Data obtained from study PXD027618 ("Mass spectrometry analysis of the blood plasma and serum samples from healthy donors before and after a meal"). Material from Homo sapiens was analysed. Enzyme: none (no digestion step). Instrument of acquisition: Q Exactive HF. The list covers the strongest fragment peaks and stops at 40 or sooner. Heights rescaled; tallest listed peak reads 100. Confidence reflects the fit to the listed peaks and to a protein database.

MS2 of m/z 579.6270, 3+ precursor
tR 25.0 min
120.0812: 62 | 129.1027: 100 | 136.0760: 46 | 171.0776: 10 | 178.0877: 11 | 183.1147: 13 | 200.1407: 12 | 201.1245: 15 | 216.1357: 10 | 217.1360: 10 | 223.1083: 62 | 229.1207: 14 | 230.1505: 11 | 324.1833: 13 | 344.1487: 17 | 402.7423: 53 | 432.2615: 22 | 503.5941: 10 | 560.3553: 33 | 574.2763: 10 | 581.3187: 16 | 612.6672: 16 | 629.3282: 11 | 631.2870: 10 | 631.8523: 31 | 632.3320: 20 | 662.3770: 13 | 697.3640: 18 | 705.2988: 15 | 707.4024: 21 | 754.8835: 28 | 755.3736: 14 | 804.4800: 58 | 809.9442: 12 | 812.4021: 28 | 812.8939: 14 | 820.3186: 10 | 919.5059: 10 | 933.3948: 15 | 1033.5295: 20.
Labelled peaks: y4 (432.2615), y5 +K (560.3553), y7 +PF (804.4800), y7++ (402.7423), y8 +D (919.5059), y9 +N (1033.5295), y10++ +K (581.3187), y11++ +T (631.8523), y12++ +M (697.3640), y13++ +D (754.8835), y13+++ (503.5941), y14++ +D (812.4021), b2 +LD (229.1207), b3 +D (344.1487), b8 (933.3948), a2 (201.1245), internal KA (200.1407), internal TK (230.1505), immonium F (120.0812)
Possible sequences:
1. LDDMTKNDPFKARVS (confident, 99%)
Elemental formula: C74H121N21O25S
Share of listed intensity explained: 52%
Cleavages seen: 10 of 14
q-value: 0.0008
Protein match: Zyxin (ZYX, Q15942)
Protein positions: 155-169
Measured neutral mass: 1735.859 Da